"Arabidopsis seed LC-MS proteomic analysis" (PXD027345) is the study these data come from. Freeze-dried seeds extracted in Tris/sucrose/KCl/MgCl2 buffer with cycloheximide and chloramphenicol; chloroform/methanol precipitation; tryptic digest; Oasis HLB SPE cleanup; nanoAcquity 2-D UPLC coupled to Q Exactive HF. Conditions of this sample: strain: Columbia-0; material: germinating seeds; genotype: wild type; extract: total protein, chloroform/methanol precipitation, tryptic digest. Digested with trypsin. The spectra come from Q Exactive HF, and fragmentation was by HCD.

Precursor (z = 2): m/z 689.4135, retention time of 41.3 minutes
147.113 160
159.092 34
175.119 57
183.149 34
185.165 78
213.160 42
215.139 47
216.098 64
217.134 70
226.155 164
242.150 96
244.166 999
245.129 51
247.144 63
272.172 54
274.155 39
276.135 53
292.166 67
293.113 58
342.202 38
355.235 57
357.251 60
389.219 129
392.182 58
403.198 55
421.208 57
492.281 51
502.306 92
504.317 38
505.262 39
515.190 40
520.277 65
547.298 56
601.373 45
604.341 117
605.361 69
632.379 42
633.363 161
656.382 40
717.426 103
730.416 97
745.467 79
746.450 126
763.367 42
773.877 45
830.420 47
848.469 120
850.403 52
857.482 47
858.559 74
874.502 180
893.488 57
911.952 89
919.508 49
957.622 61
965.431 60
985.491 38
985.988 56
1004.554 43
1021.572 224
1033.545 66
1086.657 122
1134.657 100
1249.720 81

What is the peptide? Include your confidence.
KYEVILQFIPK, 99%

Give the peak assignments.
| m/z | ion |
|---|---|
| 147.113 | y1 |
| 185.165 | VI-28 internal |
| 213.160 | VI internal |
| 226.155 | y2-18 |
| 242.150 | LQ internal |
| 244.166 | y2 |
| 274.155 | b2-18 |
| 276.135 | QF internal |
| 292.166 | b2 |
| 293.113 | YE internal |
| 342.202 | EVI internal |
| 355.235 | ILQ internal |
| 357.251 | y3 |
| 389.219 | LQF internal |
| 392.182 | YEV internal |
| 403.198 | b3-18 |
| 421.208 | b3 |
| 492.281 | a4 |
| 502.306 | ILQF internal |
| 504.317 | y4 |
| 505.262 | YEVI internal |
| 520.277 | b4 |
| 632.379 | y5 |
| 633.363 | b5 |
| 745.467 | y6 |
| 746.450 | b6 |
| 857.482 | b7-17 |
| 874.502 | b7 |
| 957.622 | y8 |
| 1004.554 | b8-17 |
| 1021.572 | b8 |
| 1086.657 | y9 |
| 1134.657 | b9 |
| 1249.720 | y10 |